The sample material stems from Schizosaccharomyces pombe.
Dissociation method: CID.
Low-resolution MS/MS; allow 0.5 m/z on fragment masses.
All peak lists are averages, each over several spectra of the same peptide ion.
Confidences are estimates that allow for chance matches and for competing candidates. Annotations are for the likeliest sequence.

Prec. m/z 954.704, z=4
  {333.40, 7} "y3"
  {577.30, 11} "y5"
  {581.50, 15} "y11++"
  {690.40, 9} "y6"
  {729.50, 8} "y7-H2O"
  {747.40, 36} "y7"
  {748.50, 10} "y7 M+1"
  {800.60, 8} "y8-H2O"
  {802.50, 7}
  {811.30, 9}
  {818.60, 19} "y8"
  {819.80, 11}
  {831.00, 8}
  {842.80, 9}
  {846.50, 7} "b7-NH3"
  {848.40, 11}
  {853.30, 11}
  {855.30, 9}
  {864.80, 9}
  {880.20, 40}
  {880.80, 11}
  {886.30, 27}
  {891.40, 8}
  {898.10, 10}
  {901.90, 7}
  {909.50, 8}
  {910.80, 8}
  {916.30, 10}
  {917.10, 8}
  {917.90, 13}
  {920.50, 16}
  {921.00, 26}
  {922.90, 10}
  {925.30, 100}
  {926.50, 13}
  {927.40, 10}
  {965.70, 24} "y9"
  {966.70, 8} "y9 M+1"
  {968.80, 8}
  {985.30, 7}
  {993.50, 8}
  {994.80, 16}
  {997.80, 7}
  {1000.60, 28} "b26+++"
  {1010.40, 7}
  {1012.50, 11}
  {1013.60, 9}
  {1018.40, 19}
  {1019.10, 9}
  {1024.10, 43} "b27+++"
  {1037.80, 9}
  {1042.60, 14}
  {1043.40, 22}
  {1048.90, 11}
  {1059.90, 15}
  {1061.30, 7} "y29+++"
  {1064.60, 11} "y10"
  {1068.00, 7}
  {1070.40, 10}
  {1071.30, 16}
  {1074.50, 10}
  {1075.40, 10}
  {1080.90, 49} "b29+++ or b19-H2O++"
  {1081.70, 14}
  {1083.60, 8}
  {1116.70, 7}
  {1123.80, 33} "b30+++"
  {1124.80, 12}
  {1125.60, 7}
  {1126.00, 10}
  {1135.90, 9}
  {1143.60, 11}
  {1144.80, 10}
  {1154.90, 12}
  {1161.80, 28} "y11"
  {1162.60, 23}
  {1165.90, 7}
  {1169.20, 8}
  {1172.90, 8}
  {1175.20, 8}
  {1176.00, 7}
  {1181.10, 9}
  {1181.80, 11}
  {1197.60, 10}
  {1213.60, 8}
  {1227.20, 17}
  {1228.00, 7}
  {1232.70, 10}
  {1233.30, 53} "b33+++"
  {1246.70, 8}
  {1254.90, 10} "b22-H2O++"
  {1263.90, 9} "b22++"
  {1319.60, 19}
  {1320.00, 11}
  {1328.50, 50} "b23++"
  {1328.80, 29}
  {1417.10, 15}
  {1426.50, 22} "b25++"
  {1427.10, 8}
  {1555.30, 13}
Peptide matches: {"EDM[Oxidation]DEINSIGIRARFNQATFSNEPVFAGLEDGRT": "almost certain, 99%"}
Source protein: Uncharacterized oxidoreductase C26F1.07 (SPAC26F1.07, Q10494)
Residues: 288-321
Species: Schizosaccharomyces pombe
Order not shown by the fragments: E1-E5, I6-N22, G32-R33